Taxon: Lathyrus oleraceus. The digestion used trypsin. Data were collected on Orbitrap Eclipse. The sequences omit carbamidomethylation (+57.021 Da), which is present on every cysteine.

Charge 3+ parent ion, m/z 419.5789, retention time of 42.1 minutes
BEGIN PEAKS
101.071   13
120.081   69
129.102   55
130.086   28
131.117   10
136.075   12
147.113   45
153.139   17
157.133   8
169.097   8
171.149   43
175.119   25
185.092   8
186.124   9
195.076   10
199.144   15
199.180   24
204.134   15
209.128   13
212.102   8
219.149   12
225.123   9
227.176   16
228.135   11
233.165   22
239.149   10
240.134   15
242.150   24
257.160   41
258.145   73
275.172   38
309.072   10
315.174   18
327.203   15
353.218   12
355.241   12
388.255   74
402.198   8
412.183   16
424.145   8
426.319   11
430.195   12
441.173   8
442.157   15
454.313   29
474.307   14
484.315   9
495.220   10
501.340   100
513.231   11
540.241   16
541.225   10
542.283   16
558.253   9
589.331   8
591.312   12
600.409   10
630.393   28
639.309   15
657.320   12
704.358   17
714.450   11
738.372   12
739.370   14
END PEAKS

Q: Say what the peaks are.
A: {"immonium Q": 101.071, "y1-H2O": 129.102, "y1-NH3": 130.086, "y1": 147.113, "a2": 171.149, "b2": 199.144, "y2-H2O": 257.160, "y2-NH3": 258.145, "y2": 275.172, "b3": 327.203, "y3": 388.255, "y4-NH3": 484.315, "y4": 501.340, "y5": 600.409, "b7-H2O": 639.309, "b7": 657.320, "y7": 714.450, "b8-H2O": 738.372}

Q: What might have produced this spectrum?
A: VVQTDGGVLLQK (99%)

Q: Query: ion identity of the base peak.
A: Peak m/z 501.340 -> y4: the last 4 residues (LLQK), charge 1+.

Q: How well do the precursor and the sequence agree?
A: Theory gives m/z 419.5785; the error is then +1.0 ppm.

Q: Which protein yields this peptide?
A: Plastid-lipid-associated protein 8 (KIW84_060874, A0A9D4W436, Pisum sativum), residues 67 to 78.

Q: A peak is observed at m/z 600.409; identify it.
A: For m/z 600.409, the assignment is y5: the last 5 residues (VLLQK), charge 1+.